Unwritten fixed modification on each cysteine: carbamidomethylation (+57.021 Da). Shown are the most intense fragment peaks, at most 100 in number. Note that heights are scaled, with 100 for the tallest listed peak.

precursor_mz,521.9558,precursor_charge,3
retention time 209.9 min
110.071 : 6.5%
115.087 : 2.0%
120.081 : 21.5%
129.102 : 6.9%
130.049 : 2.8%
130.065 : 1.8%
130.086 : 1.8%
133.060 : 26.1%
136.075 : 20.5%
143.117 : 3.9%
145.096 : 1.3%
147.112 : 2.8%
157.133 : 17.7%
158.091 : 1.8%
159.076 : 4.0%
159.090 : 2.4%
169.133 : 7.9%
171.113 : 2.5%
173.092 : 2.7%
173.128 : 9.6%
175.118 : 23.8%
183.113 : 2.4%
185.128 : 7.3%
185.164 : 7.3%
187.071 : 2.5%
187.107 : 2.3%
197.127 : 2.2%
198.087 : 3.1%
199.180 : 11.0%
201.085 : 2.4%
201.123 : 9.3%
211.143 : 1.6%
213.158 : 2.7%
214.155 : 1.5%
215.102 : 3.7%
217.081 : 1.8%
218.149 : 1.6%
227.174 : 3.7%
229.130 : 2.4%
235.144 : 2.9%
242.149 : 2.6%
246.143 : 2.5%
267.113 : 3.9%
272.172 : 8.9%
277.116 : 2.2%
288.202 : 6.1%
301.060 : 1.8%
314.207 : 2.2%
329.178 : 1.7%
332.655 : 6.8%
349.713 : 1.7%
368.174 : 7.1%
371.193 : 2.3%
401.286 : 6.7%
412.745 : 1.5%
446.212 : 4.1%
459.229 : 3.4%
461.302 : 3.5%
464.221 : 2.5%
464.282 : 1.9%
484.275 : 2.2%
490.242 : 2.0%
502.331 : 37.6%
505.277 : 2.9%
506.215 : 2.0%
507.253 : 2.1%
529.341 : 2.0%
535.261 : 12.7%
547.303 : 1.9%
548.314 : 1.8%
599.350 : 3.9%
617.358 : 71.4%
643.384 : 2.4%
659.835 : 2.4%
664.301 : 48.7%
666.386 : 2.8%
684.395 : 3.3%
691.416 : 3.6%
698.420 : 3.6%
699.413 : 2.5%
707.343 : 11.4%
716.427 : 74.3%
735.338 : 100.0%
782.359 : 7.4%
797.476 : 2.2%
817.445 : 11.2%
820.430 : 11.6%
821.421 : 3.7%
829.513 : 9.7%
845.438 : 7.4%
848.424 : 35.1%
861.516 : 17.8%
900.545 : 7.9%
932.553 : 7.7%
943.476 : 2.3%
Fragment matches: 175.118 = y(1); 288.202 = y(2); 401.286 = y(3); 502.331 = y(4); 617.358 = y(5); 716.427 = y(6); 829.513 = y(7); 900.545 = y(8); 464.221 = b(4); 535.261 = b(5); 664.301 = b(6); 332.655 = b(6)(2+); 735.338 = b(7); 368.174 = b(7)(2+); 848.424 = b(8); 158.091 = y(1)-17; 599.350 = y(5)-18; 698.420 = y(6)-18; 349.713 = y(6)-18(2+); 446.212 = b(4)-18; 707.343 = a(7); 820.430 = a(8); 157.133 = int AI-28; 159.076 = int SA; 173.092 = int AE-28; 185.128 = int AI; 185.164 = int IV-28; 187.107 = int VD-28; 199.180 = int IL-28; 201.085 = int AE; 213.158 = int IV; 215.102 = int VD; 217.081 = int DT; 227.174 = int IL; 136.075 = immonium Y
Proposed sequence: RGYSAEAIVDTILR
Certainty: very strong
Elemental formula: C68H114N20O22
Monoisotopic mass: 1562.8417 Da
Intensity explained: 69%
Cleavages seen: 10 of 13
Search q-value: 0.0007
Peptide ends: one end was not made by the enzyme

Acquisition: Experimental condition: organism: Synechococcus; treatment: cyanophage infection. The digestion used trypsin. Note that the data were acquired on Q Exactive with HCD fragmentation.